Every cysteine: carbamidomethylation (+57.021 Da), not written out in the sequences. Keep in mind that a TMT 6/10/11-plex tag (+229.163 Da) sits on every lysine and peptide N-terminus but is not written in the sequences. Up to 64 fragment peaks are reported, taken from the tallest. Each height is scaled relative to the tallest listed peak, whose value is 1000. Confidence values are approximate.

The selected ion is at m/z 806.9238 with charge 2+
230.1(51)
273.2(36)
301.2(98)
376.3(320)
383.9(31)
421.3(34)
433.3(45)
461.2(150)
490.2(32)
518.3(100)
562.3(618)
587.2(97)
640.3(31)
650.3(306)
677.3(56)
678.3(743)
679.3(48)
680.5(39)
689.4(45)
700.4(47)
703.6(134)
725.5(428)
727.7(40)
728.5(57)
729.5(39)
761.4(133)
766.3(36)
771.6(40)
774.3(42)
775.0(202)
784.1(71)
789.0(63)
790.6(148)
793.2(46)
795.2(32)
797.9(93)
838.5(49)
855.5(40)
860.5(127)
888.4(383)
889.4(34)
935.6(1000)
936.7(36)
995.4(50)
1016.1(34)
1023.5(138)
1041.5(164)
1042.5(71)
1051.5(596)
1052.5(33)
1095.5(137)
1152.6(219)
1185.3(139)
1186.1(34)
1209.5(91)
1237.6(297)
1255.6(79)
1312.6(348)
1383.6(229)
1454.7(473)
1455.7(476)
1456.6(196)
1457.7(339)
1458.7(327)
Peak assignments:
376.3: y(1) +K
562.3: y(2) +W
725.5: y(3) +Y
838.5: y(4) +L
935.6: y(5) +P
1095.5: y(6) +C
1152.6: y(7) +G
1312.6: y(8) +C
301.2: b(1) +A
461.2: b(2) +C
518.3: b(3) +G
678.3: b(4) +C
888.4: b(6) +PL
1051.5: b(7) +Y
1237.6: b(8) +W
273.2: a(1)
433.3: a(2)
490.2: a(3)
860.5: a(6)
1023.5: a(7)
1209.5: a(8)
797.9: precursor-H2O^2+
679.3: b(4) M+1
889.4: b(6) M+1
936.7: y(5) M+1
1052.5: b(7) M+1
Call: ACGCPLYWK (0.99)
Elemental formula: C68[13C]8H115N15[15N]2O17S2 | Explained intensity: 58% | Backbone bonds with an ion: 8 of 8 | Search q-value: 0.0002 | Protein match: Serine/threonine-protein phosphatase 2A regulatory subunit B'' subunit beta (PPP2R3B, Q9Y5P8) | Position in protein: 171-179 | Taxon: Homo sapiens | Neutral mass: 1611.833 Da | Order not shown by the fragments: none

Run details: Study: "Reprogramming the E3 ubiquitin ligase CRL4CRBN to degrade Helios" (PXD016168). Sample species: Homo sapiens. The enzyme used for digestion was trypsin. Instrument: Orbitrap Fusion Lumos (fragmentation by CID). Fragment m/z values are accurate only to about 0.5.